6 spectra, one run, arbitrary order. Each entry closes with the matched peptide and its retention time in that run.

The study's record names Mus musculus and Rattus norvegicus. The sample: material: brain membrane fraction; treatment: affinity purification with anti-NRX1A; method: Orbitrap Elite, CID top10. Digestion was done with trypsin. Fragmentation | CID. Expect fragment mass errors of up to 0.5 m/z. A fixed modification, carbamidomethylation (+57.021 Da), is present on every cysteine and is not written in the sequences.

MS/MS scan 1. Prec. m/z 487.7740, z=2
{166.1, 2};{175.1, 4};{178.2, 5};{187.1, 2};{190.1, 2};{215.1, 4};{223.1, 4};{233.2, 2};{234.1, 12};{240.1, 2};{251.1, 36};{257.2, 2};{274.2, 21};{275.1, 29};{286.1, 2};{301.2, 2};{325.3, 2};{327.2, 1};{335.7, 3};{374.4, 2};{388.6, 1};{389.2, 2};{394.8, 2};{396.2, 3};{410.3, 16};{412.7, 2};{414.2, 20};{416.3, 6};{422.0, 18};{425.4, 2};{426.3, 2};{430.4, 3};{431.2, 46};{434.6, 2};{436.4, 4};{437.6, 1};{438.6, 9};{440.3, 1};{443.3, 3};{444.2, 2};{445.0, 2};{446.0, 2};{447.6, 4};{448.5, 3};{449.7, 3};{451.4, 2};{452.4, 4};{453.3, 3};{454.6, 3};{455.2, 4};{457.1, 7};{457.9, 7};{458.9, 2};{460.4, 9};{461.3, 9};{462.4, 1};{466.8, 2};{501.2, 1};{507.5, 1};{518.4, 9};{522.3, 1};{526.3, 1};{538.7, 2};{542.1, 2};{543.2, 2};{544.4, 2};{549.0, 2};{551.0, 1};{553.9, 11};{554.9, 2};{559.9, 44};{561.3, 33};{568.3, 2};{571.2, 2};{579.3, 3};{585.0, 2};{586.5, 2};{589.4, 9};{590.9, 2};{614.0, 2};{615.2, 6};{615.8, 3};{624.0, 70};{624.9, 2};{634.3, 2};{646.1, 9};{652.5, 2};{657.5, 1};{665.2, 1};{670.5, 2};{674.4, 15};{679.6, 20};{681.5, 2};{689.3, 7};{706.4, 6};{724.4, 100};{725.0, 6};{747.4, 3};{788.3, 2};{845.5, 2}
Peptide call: LHYTATLR
Confidence in the match: 99%
Fragment ions: 175.1 y1; 389.2 y3; 460.4 y4; 561.3 y5; 724.4 y6; 431.2 y7^2; 251.1 b2; 414.2 b3; 443.3 y4-NH3; 706.4 y6-H2O; 234.1 b2-NH3; 396.2 b3-H2O; 223.1 a2
tR = 30.0 min

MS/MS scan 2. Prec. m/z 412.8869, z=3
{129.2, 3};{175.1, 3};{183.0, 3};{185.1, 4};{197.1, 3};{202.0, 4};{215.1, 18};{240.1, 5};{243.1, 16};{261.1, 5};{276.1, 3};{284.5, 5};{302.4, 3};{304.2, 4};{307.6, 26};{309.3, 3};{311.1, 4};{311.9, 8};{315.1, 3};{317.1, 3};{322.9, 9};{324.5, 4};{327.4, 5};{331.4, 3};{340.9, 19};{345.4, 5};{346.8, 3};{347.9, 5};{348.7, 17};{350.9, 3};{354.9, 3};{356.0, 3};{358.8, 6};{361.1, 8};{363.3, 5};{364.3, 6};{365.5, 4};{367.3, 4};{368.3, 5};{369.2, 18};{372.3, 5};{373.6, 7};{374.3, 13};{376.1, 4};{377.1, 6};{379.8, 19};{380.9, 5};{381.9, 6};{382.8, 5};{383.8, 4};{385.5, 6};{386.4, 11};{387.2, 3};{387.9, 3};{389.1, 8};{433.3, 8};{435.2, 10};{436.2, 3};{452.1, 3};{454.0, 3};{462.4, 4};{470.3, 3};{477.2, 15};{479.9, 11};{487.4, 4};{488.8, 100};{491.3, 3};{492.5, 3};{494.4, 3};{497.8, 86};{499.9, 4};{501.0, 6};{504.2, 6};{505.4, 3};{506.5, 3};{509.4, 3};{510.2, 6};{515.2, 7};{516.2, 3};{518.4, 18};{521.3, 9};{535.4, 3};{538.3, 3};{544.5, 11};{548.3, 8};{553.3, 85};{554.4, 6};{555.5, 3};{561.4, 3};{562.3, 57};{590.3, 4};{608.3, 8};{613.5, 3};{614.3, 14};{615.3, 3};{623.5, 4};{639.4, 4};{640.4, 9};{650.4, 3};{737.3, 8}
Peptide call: LEEKESFLNK
Confidence in the match: 99%
Fragment ions: 374.3 y3; 521.3 y4; 608.3 y5; 737.3 y6; 369.2 y6^2; 433.3 y7^2; 497.8 y8^2; 562.3 y9^2; 243.1 b2; 488.8 b8^2; 553.3 y9-H2O^2; 479.9 b8-H2O^2; 215.1 a2
tR = 33.5 min

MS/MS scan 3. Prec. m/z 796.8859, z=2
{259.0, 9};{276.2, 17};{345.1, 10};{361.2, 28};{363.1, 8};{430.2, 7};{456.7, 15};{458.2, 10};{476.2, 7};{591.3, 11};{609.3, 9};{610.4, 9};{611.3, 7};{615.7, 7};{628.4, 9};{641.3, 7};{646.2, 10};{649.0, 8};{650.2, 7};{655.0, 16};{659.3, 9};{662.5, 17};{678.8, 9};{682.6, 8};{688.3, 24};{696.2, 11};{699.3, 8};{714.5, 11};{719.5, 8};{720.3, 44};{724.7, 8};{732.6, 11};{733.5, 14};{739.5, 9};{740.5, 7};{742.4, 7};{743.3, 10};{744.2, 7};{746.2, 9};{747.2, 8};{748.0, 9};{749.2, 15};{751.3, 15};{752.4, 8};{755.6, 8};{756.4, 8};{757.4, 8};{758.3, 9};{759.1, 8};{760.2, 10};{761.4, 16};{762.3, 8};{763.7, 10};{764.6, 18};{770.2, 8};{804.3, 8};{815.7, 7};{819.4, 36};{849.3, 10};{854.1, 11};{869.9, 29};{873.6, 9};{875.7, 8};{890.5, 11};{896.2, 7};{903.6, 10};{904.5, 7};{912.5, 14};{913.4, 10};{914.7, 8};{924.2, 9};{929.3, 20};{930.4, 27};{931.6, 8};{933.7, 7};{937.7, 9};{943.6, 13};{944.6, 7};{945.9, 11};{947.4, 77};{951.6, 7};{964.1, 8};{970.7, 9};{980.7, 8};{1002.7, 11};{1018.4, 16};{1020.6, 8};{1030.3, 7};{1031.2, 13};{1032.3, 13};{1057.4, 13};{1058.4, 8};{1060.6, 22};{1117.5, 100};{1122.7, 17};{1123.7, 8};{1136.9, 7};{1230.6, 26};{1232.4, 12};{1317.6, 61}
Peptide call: FQSIGIQVEDDWR
Confidence in the match: 99%
Fragment ions: 361.2 y2; 591.3 y4; 720.3 y5; 819.4 y6; 947.4 y7; 1060.6 y8; 1117.5 y9; 1230.6 y10; 1317.6 y11; 659.3 y11^2; 276.2 b2; 363.1 b3; 873.6 b8; 930.4 y7-NH3; 259.0 b2-NH3; 345.1 b3-H2O; 628.4 b6-H2O; 756.4 b7-H2O; 458.2 b4-H2O or y3-H2O
tR = 62.2 min

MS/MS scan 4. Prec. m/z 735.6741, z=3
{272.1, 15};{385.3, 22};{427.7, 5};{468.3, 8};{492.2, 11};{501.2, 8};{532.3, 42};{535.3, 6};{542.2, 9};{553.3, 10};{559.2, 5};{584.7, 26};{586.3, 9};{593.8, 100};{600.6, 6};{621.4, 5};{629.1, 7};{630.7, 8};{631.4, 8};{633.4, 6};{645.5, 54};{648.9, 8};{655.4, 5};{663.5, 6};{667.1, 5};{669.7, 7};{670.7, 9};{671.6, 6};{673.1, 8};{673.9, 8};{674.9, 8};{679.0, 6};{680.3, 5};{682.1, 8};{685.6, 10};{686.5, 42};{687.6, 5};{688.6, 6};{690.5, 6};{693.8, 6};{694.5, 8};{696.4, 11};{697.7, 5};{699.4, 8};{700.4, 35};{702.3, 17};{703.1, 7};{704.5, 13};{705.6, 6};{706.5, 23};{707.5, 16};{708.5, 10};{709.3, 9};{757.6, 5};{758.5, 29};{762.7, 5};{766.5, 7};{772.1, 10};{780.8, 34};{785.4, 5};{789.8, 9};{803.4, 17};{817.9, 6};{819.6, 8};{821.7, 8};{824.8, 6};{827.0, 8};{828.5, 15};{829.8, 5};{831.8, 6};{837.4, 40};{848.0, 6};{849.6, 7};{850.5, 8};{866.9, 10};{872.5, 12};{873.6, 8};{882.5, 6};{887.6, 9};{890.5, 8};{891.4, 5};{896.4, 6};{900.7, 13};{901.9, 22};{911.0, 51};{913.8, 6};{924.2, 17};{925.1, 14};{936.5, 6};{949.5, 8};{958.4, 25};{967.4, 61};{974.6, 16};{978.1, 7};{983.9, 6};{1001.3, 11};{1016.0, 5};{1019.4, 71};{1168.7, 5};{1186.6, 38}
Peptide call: HAESQYSSEPDSELLM(ox)LPR
Confidence in the match: 99%
Fragment ions: 272.1 y2; 385.3 y3; 532.3 y4; 645.5 y5; 758.5 y6; 887.6 y7; 974.6 y8; 1186.6 y10; 593.8 y10^2; 702.3 y12^2; 827.0 y14^2; 553.3 b5; 803.4 b7; 890.5 b8; 1019.4 b9; 780.8 b14^2; 837.4 b15^2; 911.0 b16^2; 967.4 b17^2; 1016.0 b18^2; 535.3 b5-H2O; 699.4 b6-NH3; 785.4 b7-H2O; 828.5 b15-H2O^2; 901.9 b16-H2O^2; 958.4 b17-H2O^2; 891.4 b8 iso1
tR = 53.8 min

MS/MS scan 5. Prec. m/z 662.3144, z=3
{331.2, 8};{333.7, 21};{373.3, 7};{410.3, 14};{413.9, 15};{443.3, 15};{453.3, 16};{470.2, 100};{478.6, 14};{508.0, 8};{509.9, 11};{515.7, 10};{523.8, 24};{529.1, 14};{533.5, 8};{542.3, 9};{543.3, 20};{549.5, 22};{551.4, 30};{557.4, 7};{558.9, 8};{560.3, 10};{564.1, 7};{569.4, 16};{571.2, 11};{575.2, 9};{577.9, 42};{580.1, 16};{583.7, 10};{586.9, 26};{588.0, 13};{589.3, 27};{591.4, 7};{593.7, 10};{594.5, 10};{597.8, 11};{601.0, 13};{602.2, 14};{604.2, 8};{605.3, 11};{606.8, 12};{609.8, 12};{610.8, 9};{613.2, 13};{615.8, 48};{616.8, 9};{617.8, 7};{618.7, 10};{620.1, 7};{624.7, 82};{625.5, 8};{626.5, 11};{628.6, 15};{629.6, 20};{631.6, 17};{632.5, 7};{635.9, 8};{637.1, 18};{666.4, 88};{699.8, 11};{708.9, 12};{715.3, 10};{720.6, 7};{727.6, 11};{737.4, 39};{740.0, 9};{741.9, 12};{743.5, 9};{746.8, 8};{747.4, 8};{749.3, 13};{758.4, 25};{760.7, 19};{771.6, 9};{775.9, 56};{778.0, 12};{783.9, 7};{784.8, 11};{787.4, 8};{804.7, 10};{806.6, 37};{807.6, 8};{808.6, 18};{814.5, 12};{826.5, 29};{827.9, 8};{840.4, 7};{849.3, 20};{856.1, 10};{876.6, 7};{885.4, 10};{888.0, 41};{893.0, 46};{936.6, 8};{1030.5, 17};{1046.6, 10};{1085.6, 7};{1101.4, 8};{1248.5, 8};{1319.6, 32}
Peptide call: AESFPGHSCGFAAPVPPTR
Confidence in the match: 99%
Fragment ions: 373.3 y3; 470.2 y4; 569.4 y5; 666.4 y6; 333.7 y6^2; 737.4 y7; 808.6 y8; 586.9 y11^2; 727.6 y14^2; 775.9 y15^2; 849.3 y16^2; 893.0 y17^2; 1030.5 b10; 515.7 b10^2; 1248.5 b12; 624.7 b12^2; 1319.6 b13; 708.9 b14^2; 758.4 b15^2; 806.6 b16^2; 453.3 y4-NH3; 577.9 y11-H2O^2; 840.4 y16-H2O^2; 615.8 b12-H2O^2; 749.3 b15-H2O^2; 589.3 b6 or b11^2
tR = 46.2 min

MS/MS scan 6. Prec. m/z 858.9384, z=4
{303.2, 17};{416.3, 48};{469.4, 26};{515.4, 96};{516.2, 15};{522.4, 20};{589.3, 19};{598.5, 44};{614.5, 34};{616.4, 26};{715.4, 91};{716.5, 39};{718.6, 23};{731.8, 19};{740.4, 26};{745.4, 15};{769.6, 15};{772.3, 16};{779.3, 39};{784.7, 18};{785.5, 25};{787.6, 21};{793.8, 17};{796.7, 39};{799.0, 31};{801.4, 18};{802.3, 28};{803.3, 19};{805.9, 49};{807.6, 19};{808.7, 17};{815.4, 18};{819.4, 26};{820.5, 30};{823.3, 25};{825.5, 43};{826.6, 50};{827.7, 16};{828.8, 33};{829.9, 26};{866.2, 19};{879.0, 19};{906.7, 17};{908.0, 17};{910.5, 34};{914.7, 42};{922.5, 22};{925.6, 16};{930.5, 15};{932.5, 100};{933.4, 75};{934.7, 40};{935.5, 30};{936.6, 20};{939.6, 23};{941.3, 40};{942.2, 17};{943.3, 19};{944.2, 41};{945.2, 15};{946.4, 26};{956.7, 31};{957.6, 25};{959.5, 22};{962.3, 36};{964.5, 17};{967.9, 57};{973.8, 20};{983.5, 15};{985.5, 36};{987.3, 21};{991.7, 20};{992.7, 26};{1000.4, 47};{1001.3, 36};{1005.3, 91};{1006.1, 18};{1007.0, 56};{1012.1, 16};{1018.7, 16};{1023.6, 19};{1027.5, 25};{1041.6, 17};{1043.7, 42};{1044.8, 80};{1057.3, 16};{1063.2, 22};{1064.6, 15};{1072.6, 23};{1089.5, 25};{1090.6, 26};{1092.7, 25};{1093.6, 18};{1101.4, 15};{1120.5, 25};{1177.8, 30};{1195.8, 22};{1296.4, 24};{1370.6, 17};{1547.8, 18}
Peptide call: YTLEQALLSASQEIEM(ox)NADNPAAIQTVVLQR
Confidence in the match: 99%
Fragment ions: 303.2 y2; 416.3 y3; 515.4 y4; 614.5 y5; 715.4 y6; 956.7 y8; 1027.5 y9; 1195.8 y11; 598.5 y11^2; 879.0 y16^2; 943.3 y17^2; 1000.4 y18^2; 1064.6 y19^2; 819.4 b7; 932.5 b8; 1090.6 b10; 1547.8 b14; 1005.3 b18^2; 939.6 y8-NH3; 801.4 b7-H2O; 1072.6 b10-H2O; 1177.8 b11 or y11-H2O; 716.5 y6 iso1; 933.4 b8 iso1
tR = 74.5 min